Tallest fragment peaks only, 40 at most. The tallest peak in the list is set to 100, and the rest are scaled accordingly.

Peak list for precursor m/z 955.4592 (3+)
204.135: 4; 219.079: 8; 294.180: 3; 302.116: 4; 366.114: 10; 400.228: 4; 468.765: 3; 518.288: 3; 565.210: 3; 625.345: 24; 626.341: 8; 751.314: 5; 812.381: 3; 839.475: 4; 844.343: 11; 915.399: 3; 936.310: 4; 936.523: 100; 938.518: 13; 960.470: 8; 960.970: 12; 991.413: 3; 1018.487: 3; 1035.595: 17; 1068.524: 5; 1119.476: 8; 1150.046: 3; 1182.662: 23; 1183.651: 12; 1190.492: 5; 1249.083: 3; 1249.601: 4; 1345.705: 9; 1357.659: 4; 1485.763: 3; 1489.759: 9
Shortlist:
1. M(ox)QHM(ox)GQVFQAGGAGSYFVPTLPQPQR, probability 90%
PTMs: oxidation on M1 and oxidation on M4
Molecular formula: C126H190N36O37S2
Calculated monoisotopic mass: 2863.3534 Da
Mass error: +0.8 ppm
Backbone bonds with an ion: 12 of 25
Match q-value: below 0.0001
Protein match: Polyadenylate-binding protein (100113726, A0A7M7J6Q0)
Protein positions: 393-418
Species: Nasonia vitripennis
Stretches of unproven order: M1-V7, G11-A13, G14-S15, T20-L21, P22-Q23, P24-R26
Peak annotations: 400.228 [y3] | 468.765 [y8^2] | 625.345 [y5] | 751.314 [b15-H2O^2] | 839.475 [y7] | 844.343 [b7] | 915.399 [b17^2] | 936.523 [y8] | 991.413 [b8] | 1035.595 [y9] | 1119.476 [b9] | 1182.662 [y10] | 1190.492 [b10] | 1345.705 [y11] | 1489.759 [y13]

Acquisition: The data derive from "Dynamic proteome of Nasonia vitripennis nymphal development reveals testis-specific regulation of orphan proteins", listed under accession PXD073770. Sample species: Nasonia vitripennis. Digestion: trypsin. The experiment used Q Exactive HF as its mass spectrometer.